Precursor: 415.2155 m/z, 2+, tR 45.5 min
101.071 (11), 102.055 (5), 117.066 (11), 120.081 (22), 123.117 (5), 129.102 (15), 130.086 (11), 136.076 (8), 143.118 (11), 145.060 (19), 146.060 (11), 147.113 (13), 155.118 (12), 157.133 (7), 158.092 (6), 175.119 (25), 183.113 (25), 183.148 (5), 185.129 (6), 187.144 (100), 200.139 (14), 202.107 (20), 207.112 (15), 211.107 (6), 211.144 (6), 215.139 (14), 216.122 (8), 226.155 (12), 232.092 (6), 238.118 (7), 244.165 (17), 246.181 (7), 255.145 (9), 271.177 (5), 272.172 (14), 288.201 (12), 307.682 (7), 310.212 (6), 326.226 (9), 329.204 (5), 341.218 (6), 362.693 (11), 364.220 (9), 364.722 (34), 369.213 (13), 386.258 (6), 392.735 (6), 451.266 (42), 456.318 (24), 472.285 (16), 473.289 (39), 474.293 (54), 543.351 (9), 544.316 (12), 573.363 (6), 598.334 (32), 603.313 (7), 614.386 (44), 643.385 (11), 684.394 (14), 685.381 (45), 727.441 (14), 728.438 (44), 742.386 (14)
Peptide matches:
1. SGSFYLR, 99%
PTMs: none | Matched intensity: 20% | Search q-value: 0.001 | Protein's organism: Blautia producta | Observed mass: 828.416 Da | Residues the ladder does not order: none
Peaks accounted for: 117.066 -> a(2); 120.081 -> imm F; 136.076 -> imm Y; 145.060 -> b(2); 158.092 -> y(1)-NH3; 175.119 -> y(1); 232.092 -> b(3); 271.177 -> y(2)-NH3; 288.201 -> y(2); 362.693 -> y(6)-H2O++; 451.266 -> y(3); 598.334 -> y(4); 742.386 -> y(6)

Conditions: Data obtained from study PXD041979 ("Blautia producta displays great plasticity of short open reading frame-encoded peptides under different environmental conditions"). Sample: Blautia producta ATCC 27340 = DSM 2950. Cells were lysed by freeze-thaw in guanidine buffer. Large proteins were depleted by ACN precipitation with NaCl/TFA (acidic) or TEAB (basic). Samples were trypsin-digested for bottom-up C18 nanoLC-MS/MS (Q Exactive Plus, DDA HCD) or run intact by top-down C4 LC-FAIMS-MS/MS (Orbitrap Fusion Lumos). Recorded for this sample: strain: DSM 2950; genome: CP039126; material: cells; time: exponential phase; medium: YCFA; extract: low-molecular-weight fraction, basic depletion (ACN/TEAB). Proteolysis was carried out with trypsin. Fragmented by HCD.